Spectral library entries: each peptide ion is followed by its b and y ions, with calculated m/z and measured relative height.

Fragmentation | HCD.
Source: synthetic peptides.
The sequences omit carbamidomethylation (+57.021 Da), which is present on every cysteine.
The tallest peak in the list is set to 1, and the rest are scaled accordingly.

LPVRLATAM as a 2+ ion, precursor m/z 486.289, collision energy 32
858.487 [0.920][y8]  822.520 [0.540][b8]  761.434 [0.440][y7]  751.482 [0.420][b7]  662.365 [0.150][y6]
650.435 [0.270][b6]  579.398 [0.030][b5]  466.314 [0.090][b4]  429.747 [0.490][y8(2+)]  376.245 [0.060][b7(2+)]
325.721 [0.060][b6(2+)]  322.143 [0.040][y3]  221.095 [0.390][y2]  211.144 [0.130][b2]  150.058 [1.000][y1]

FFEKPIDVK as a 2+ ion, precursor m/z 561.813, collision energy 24
976.514 [0.140][b8]  975.551 [0.030][y8]  877.445 [0.950][b7]  828.483 [0.290][y7]  762.419 [0.020][b6]
699.440 [0.110][y6]  571.345 [0.190][y5]  552.282 [0.050][b4]  488.279 [0.150][y8(2+)]  439.226 [0.020][b7(2+)]
424.187 [0.110][b3]  414.745 [0.040][y7(2+)]  361.208 [0.030][y3]  295.144 [0.170][b2]  246.181 [1.000][y2]
147.113 [0.150][y1]

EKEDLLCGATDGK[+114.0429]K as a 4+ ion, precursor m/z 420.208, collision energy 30
790.405 [0.530][y7]  733.384 [0.680][y6]  728.383 [0.150][b6]  662.347 [1.000][y5]  615.298 [0.810][b5]
561.299 [0.700][y4]  532.264 [0.180][y9(2+)]  511.240 [0.080][b13(3+)]  502.214 [0.400][b4]  475.722 [0.420][y8(2+)]
446.272 [0.820][y3]  395.706 [0.080][y7(2+)]  389.251 [0.390][y2]  367.196 [0.110][y6(2+)]  331.677 [0.210][y5(2+)]
258.145 [0.280][b2]  195.129 [0.070][y2(2+)]  147.113 [0.540][y1]

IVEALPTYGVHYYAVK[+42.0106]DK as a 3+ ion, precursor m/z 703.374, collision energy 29
1582.790 [0.080][y13]  1384.690 [0.020][y11]  1221.626 [0.060][y10]  1065.536 [0.130][y8]  998.015 [0.040][y17(2+)]
948.481 [0.290][y16(2+)]  928.477 [0.080][y7]  883.959 [0.100][y15(2+)]  848.441 [0.120][y14(2+)]  791.899 [1.000][y13(2+)]
765.414 [0.020][y6]  743.372 [0.040][y12(2+)]  692.848 [0.090][y11(2+)]  611.317 [0.010][y10(2+)]  533.272 [0.020][y8(2+)]
531.314 [0.010][y4]  526.324 [0.010][b5]  432.245 [0.060][y3]  413.239 [0.110][b4]  342.202 [0.070][b3]
262.140 [0.020][y2]  213.160 [0.190][b2]  147.113 [0.060][y1]

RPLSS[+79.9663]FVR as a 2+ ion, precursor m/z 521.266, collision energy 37
454.277 [0.050][b4]  421.256 [0.050][y3]  367.245 [0.050][b3]  274.187 [0.060][y2]  254.161 [0.230][b2]
175.119 [1.000][y1]

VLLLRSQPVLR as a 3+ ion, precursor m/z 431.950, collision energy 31
907.572 [0.010][b8]  699.415 [0.020][y6]  597.888 [0.380][y10(2+)]  541.346 [1.000][y9(2+)]  484.804 [0.160][y8(2+)]
484.324 [0.050][y4]  428.262 [0.030][y7(2+)]  213.160 [0.080][b2]  175.119 [0.070][y1]

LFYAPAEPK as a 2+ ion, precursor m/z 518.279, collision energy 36
922.467 [0.120][y8]  775.398 [0.480][y7]  612.335 [0.350][y6]  541.298 [0.970][y5]  444.245 [0.060][y4]
424.223 [0.060][b3]  373.208 [0.070][y3]  271.153 [0.150][y5(2+)]  261.160 [0.480][b2]  244.166 [1.000][y2]
147.113 [0.080][y1]

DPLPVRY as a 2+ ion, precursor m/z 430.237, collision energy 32
647.388 [0.160][y5]  534.303 [1.000][y4]  437.251 [0.040][y3]  338.182 [0.020][y2]  326.171 [0.050][b3]
267.655 [0.060][y4(2+)]  213.087 [0.230][b2]

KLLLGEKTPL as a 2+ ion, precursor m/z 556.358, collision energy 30
983.614 [0.050][y9]  883.561 [0.250][b8]  870.529 [0.120][y8]  782.513 [0.150][b7]  757.445 [0.080][y7]
654.419 [0.070][b6]  644.361 [0.100][y6]  587.340 [0.010][y5]  525.376 [0.020][b5]  490.811 [0.060][b9(2+)]
468.354 [0.100][b4]  458.297 [0.030][y4]  442.284 [0.030][b8(2+)]  355.270 [0.090][b3]  330.202 [0.110][y3]
242.186 [0.080][b2]  229.155 [1.000][y2]

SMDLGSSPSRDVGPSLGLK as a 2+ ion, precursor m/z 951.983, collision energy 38
1643.769 [0.050][b17]  1473.664 [0.090][b15]  1456.775 [0.280][y15]  1399.754 [0.050][y14]  1312.722 [0.140][y13]
1289.579 [0.180][b13]  1232.558 [0.130][b12]  1225.690 [0.390][y12]  1133.489 [0.370][b11]  1018.462 [0.040][b10]
785.433 [0.200][y16(2+)]  770.477 [0.120][y8]  728.891 [0.040][y15(2+)]  671.409 [0.240][y7]  614.387 [0.150][y6]
613.349 [0.090][y12(2+)]  517.334 [0.030][y5]  504.212 [0.050][b5]  430.302 [0.210][y4]  334.107 [1.000][b3]
317.218 [0.520][y3]  260.197 [0.220][y2]  219.080 [0.330][b2]  147.113 [0.620][y1]

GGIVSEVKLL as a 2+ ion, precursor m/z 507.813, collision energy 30
883.525 [0.130][b9]  787.492 [0.480][y7]  770.441 [0.040][b8]  688.424 [0.970][y6]  642.346 [0.090][b7]
601.392 [0.180][y5]  543.277 [0.070][b6]  472.349 [0.230][y4]  414.235 [0.040][b5]  394.250 [0.080][y7(2+)]
373.281 [0.340][y3]  327.203 [0.200][b4]  245.186 [0.140][y2]  228.134 [1.000][b3]  132.102 [0.140][y1]
115.050 [0.010][b2]

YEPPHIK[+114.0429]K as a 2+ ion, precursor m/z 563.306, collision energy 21
833.499 [0.220][y6]  736.446 [0.030][y5]  481.775 [0.010][y7(2+)]  417.253 [1.000][y6(2+)]  293.113 [0.140][b2]

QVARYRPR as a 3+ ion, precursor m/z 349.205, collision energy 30
618.336 [0.105][b5]  591.336 [0.053][y4]  459.275 [0.579][y7(2+)]  436.248 [0.368][b7(2+)]  409.741 [0.790][y6(2+)]
387.722 [0.105][b6(2+)]  374.222 [0.105][y5(2+)]  296.172 [0.579][y4(2+)]  272.172 [1.000][y2]  214.640 [0.053][y3(2+)]
175.119 [0.684][y1]  136.589 [0.105][y2(2+)]